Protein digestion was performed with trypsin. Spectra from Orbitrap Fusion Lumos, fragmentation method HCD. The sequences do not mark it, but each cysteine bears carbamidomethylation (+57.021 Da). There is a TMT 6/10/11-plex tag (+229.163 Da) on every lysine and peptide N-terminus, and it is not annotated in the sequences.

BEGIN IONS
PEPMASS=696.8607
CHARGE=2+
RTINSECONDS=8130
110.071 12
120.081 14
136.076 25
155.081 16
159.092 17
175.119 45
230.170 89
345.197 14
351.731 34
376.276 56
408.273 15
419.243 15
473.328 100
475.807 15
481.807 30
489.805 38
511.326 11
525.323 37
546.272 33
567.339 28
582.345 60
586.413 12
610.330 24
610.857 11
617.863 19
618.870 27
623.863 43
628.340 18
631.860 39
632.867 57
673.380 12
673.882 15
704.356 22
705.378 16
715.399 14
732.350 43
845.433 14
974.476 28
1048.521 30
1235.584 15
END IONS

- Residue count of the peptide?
  9 residues in total.

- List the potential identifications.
  DSNWIEMIR
Est. probability: 0.99
Alternatives: none in contention

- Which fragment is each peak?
  immonium W at 159.092, y1 at 175.119, cleaved tag at 230.170, b1 at 345.197, y3 at 419.243, b3 at 546.272, a4 at 704.356, b4 at 732.350, b5 at 845.433, b6 at 974.476, y8 at 1048.521

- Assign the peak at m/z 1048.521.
  The peak at m/z 1048.521 is assigned to y8, which represents the last 8 residues (SNWIEMIR), charge 1+.

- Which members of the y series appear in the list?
  y1, y3 and y8.

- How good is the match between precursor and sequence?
  Calculation gives m/z 696.8608, hence an error of -0.1 ppm.

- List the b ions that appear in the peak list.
  b1, b3, b4, b5 and b6.